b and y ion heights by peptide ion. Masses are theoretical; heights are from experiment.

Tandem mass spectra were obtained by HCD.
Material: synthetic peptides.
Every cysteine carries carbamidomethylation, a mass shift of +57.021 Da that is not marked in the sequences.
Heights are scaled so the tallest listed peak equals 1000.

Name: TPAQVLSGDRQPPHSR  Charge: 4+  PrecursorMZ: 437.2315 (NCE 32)
mz:175.119, height:132, ion:y1
mz:199.108, height:125, ion:b2
mz:262.151, height:46, ion:y2
mz:270.145, height:78, ion:b3
mz:293.163, height:15, ion:y7^3
mz:297.161, height:164, ion:y5^2
mz:379.523, height:88, ion:y10^3
mz:398.203, height:67, ion:b4
mz:399.210, height:81, ion:y3
mz:417.218, height:108, ion:y11^3
mz:439.241, height:152, ion:y7^2
mz:450.241, height:50, ion:y12^3
mz:492.927, height:15, ion:y13^3
mz:496.263, height:104, ion:y4
mz:496.755, height:21, ion:y8^2
mz:497.272, height:74, ion:b5
mz:513.272, height:30, ion:b10^2
mz:516.606, height:34, ion:y14^3
mz:525.265, height:169, ion:y9^2
mz:548.957, height:87, ion:y15^3
mz:568.781, height:1000, ion:y10^2
mz:577.302, height:37, ion:b11^2
mz:593.315, height:125, ion:y5
mz:625.323, height:845, ion:y11^2
mz:625.828, height:505, ion:b12^2
mz:674.858, height:787, ion:y12^2
mz:738.887, height:157, ion:y13^2
mz:774.406, height:173, ion:y14^2

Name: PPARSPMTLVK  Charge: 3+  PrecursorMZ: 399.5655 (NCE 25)
mz:147.113, height:194, ion:y1
mz:246.181, height:32, ion:y2
mz:419.716, height:76, ion:b8^2
mz:476.258, height:164, ion:b9^2
mz:501.792, height:58, ion:y9^2
mz:525.792, height:62, ion:b10^2
mz:550.318, height:1000, ion:y10^2
mz:951.508, height:86, ion:b9

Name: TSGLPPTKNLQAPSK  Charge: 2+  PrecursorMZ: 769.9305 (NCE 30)
mz:147.113, height:39, ion:y1
mz:189.087, height:17, ion:b2
mz:234.145, height:28, ion:y2
mz:246.108, height:208, ion:b3
mz:331.198, height:370, ion:y3
mz:359.193, height:64, ion:b4
mz:402.235, height:68, ion:y4
mz:456.245, height:16, ion:b5
mz:530.293, height:9, ion:y5
mz:542.311, height:47, ion:y10^2
mz:590.838, height:1000, ion:y11^2
mz:675.891, height:60, ion:y13^2
mz:757.420, height:30, ion:y7
mz:885.515, height:14, ion:y8
mz:986.563, height:14, ion:y9
mz:1083.616, height:133, ion:y10
mz:1137.626, height:29, ion:b11
mz:1180.668, height:462, ion:y11
mz:1208.663, height:75, ion:b12

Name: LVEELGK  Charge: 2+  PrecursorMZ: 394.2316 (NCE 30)
mz:147.113, height:102, ion:y1
mz:204.134, height:191, ion:y2
mz:213.160, height:239, ion:b2
mz:317.218, height:230, ion:y3
mz:337.690, height:28, ion:y6^2
mz:342.202, height:14, ion:b3
mz:446.261, height:105, ion:y4
mz:471.245, height:27, ion:b4
mz:575.304, height:1000, ion:y5
mz:674.372, height:443, ion:y6

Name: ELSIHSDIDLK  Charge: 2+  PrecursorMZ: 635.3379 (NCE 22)
mz:147.113, height:164, ion:y1
mz:243.134, height:108, ion:b2
mz:260.197, height:1000, ion:y2
mz:330.166, height:99, ion:b3
mz:375.224, height:49, ion:y3
mz:414.217, height:87, ion:y7^2
mz:443.250, height:31, ion:b4
mz:470.759, height:70, ion:y8^2
mz:488.308, height:133, ion:y4
mz:505.743, height:8, ion:b9^2
mz:514.275, height:471, ion:y9^2
mz:570.817, height:166, ion:y10^2
mz:580.309, height:143, ion:b5
mz:603.335, height:31, ion:y5
mz:667.341, height:34, ion:b6
mz:690.367, height:236, ion:y6
mz:782.368, height:101, ion:b7
mz:827.426, height:354, ion:y7
mz:895.452, height:37, ion:b8
mz:940.510, height:65, ion:y8
mz:1010.479, height:574, ion:b9
mz:1027.542, height:144, ion:y9
mz:1123.563, height:89, ion:b10

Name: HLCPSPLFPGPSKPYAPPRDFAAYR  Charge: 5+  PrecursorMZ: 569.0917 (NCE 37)
mz:175.119, height:220, ion:y1
mz:251.150, height:128, ion:b2
mz:298.136, height:92, ion:b5^2
mz:411.181, height:187, ion:b3
mz:475.242, height:43, ion:y12^3
mz:517.940, height:28, ion:y13^3
mz:546.783, height:127, ion:y9^2
mz:579.302, height:80, ion:y15^3
mz:582.301, height:107, ion:y10^2
mz:595.266, height:167, ion:b5
mz:598.309, height:87, ion:y16^3
mz:627.325, height:96, ion:y5
mz:630.660, height:195, ion:y17^3
mz:663.833, height:75, ion:y11^2
mz:679.683, height:53, ion:y18^3
mz:692.318, height:31, ion:b6
mz:712.359, height:1000, ion:y12^2
mz:742.352, height:38, ion:y6
mz:776.407, height:69, ion:y13^2
mz:805.403, height:234, ion:b7
mz:819.923, height:164, ion:y14^2
mz:868.449, height:79, ion:y15^2
mz:896.960, height:191, ion:y16^2
mz:945.487, height:93, ion:y17^2
mz:1075.563, height:56, ion:y19^2

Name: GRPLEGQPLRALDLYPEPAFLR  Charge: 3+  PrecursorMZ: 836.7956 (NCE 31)
mz:175.119, height:21, ion:y1
mz:214.130, height:27, ion:b2
mz:415.232, height:9, ion:y7^2
mz:552.817, height:9, ion:b10^2
mz:553.306, height:13, ion:y9^2
mz:553.309, height:13, ion:b5
mz:588.336, height:6, ion:b11^2
mz:603.361, height:38, ion:y5
mz:702.391, height:91, ion:b13^2
mz:702.880, height:71, ion:y12^2
mz:738.389, height:7, ion:b7
mz:758.933, height:6, ion:b14^2
mz:829.457, height:28, ion:y7
mz:837.472, height:1000, ion:y14^2
mz:840.465, height:17, ion:b15^2
mz:953.513, height:37, ion:b17^2
mz:978.539, height:12, ion:y17^2
mz:992.520, height:8, ion:y8
mz:1037.558, height:10, ion:b19^2
mz:1105.604, height:39, ion:y9
mz:1111.092, height:6, ion:b20^2
mz:1148.128, height:45, ion:y20^2
mz:1404.752, height:5, ion:y12

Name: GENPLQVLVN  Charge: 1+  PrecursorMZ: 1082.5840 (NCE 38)
mz:133.061, height:59, ion:y1
mz:187.071, height:380, ion:b2
mz:232.129, height:66, ion:y2
mz:301.114, height:1000, ion:b3
mz:345.213, height:24, ion:y3
mz:398.167, height:474, ion:b4
mz:511.251, height:177, ion:b5
mz:639.310, height:155, ion:b6
mz:738.378, height:117, ion:b7
mz:851.462, height:45, ion:b8

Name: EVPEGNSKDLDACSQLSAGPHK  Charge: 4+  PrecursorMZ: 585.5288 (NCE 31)
mz:147.113, height:195, ion:y1
mz:191.116, height:31, ion:y3^2
mz:229.118, height:344, ion:b2
mz:284.172, height:43, ion:y2
mz:298.661, height:85, ion:y6^2
mz:355.203, height:96, ion:y7^2
mz:381.224, height:98, ion:y3
mz:421.206, height:57, ion:b8^2
mz:438.246, height:193, ion:y4
mz:462.749, height:69, ion:y9^2
mz:478.720, height:162, ion:b9^2
mz:500.237, height:49, ion:y14^3
mz:509.283, height:302, ion:y5
mz:542.764, height:143, ion:y10^2
mz:578.282, height:133, ion:y11^2
mz:596.315, height:968, ion:y6
mz:628.967, height:100, ion:y18^3
mz:635.796, height:40, ion:y12^2
mz:671.981, height:52, ion:y19^3
mz:692.338, height:93, ion:y13^2
mz:704.332, height:1000, ion:y20^3
mz:709.399, height:475, ion:y7
mz:749.851, height:47, ion:y14^2
mz:837.458, height:104, ion:y8
mz:924.490, height:176, ion:y9
mz:942.947, height:113, ion:y18^2
mz:956.432, height:59, ion:b9
mz:1084.520, height:50, ion:y10
mz:1155.557, height:34, ion:y11

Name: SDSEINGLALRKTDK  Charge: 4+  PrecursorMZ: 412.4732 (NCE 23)
mz:147.113, height:482, ion:y1
mz:203.066, height:344, ion:b2
mz:262.140, height:317, ion:y2
mz:277.840, height:43, ion:y7^3
mz:290.098, height:73, ion:b3
mz:334.542, height:69, ion:y9^3
mz:372.556, height:60, ion:y10^3
mz:380.737, height:59, ion:y6^2
mz:416.256, height:601, ion:y7^2
mz:419.141, height:359, ion:b4
mz:472.798, height:128, ion:y8^2
mz:482.275, height:130, ion:y13^3
mz:501.309, height:1000, ion:y9^2
mz:532.225, height:78, ion:b5
mz:558.330, height:742, ion:y10^2
mz:614.872, height:366, ion:y11^2

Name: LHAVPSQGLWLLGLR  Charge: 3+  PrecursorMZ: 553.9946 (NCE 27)
mz:175.119, height:56, ion:y1
mz:229.658, height:7, ion:y4^2
mz:251.150, height:85, ion:b2
mz:259.658, height:28, ion:b5^2
mz:286.200, height:21, ion:y5^2
mz:288.203, height:41, ion:y2
mz:303.174, height:24, ion:b6^2
mz:322.187, height:93, ion:b3
mz:345.224, height:505, ion:y3
mz:367.203, height:47, ion:b7^2
mz:379.240, height:122, ion:y6^2
mz:395.714, height:328, ion:b8^2
mz:421.256, height:317, ion:b4
mz:435.782, height:15, ion:y7^2
mz:452.256, height:82, ion:b9^2
mz:458.309, height:705, ion:y4
mz:518.309, height:15, ion:b5
mz:545.296, height:221, ion:b10^2
mz:571.393, height:710, ion:y5
mz:601.838, height:81, ion:b11^2
mz:605.341, height:45, ion:b6
mz:620.364, height:45, ion:y11^2
mz:658.380, height:19, ion:b12^2
mz:686.890, height:6, ion:b13^2
mz:733.399, height:70, ion:b7
mz:757.472, height:1000, ion:y6
mz:790.421, height:643, ion:b8
mz:870.556, height:55, ion:y7
mz:903.505, height:487, ion:b9
mz:927.577, height:200, ion:y8
mz:1055.636, height:8, ion:y9
mz:1089.584, height:131, ion:b10
mz:1202.668, height:37, ion:b11

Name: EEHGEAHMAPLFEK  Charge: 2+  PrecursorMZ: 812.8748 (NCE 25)
mz:147.113, height:193, ion:y1
mz:276.155, height:131, ion:y2
mz:396.151, height:232, ion:b3
mz:423.224, height:333, ion:y3
mz:582.215, height:157, ion:b5
mz:601.767, height:223, ion:b11^2
mz:633.361, height:533, ion:y5
mz:653.253, height:245, ion:b6
mz:675.301, height:259, ion:b12^2
mz:683.832, height:1000, ion:y12^2
mz:704.398, height:347, ion:y6
mz:739.822, height:317, ion:b13^2
mz:748.354, height:241, ion:y13^2
mz:790.311, height:167, ion:b7
mz:835.438, height:223, ion:y7
mz:921.352, height:169, ion:b8
mz:972.497, height:429, ion:y8
mz:992.389, height:485, ion:b9
mz:1043.534, height:307, ion:y9
mz:1202.526, height:216, ion:b11
mz:1229.598, height:340, ion:y11
mz:1349.594, height:129, ion:b12

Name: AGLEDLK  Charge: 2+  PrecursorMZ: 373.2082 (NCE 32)
mz:129.066, height:263, ion:b2
mz:147.113, height:532, ion:y1
mz:242.150, height:66, ion:b3
mz:260.197, height:1000, ion:y2
mz:309.179, height:41, ion:y5^2
mz:371.193, height:13, ion:b4
mz:375.224, height:342, ion:y3
mz:504.266, height:512, ion:y4
mz:617.350, height:261, ion:y5
mz:674.372, height:755, ion:y6